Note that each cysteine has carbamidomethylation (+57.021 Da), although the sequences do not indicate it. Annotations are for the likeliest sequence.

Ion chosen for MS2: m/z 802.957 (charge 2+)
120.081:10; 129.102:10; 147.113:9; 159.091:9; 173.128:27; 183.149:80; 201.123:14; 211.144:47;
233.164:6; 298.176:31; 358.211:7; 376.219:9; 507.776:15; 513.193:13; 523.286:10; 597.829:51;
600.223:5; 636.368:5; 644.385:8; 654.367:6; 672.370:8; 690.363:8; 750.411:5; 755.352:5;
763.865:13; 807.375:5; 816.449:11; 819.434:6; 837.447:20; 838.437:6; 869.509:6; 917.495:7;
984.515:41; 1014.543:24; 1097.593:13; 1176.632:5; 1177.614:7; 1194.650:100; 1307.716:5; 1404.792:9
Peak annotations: 147.113 [y_1], 376.219 [y_3], 523.286 [y_4], 636.368 [y_5], 750.411 [y_6], 837.447 [y_7], 984.515 [y_8], 1097.593 [y_9], 1194.650 [y_10], 597.829 [y_10^2+], 654.367 [y_11^2+], 1404.792 [y_12], 201.123 [b_2], 298.176 [b_3], 129.102 [y_1-18], 358.211 [y_3-18], 819.434 [y_7-18], 1176.632 [y_10-18], 1177.614 [y_10-17], 173.128 [a_2], 183.149 [LP-28 internal], 211.144 [LP internal], 672.370 [PLFSNL internal], 120.081 [immonium F]
Possible identities:
* SLPLPLFSNLFTQK (99%)
Modified residues: none; Formula: C77H121N17O20; Explained intensity: 79%; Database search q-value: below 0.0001; Source protein: Acyl-CoA dehydrogenase (BATR1942_02810, A0ABM5LUK9); Position in protein: 543-556; Organism: Bacillus atrophaeus; Observed mass: 1603.899 Da; Order not fixed by the main ion series: S1-L2, T12-Q13

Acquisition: Source organism: Bacillus atrophaeus ATCC 9372. Conditions of this sample: strain: ATCC 9372; material: spores; extract: SDS-PAGE single band, trypsin digest. The peptides come from proteins digested with trypsin. Spectra were acquired on Q Exactive HF.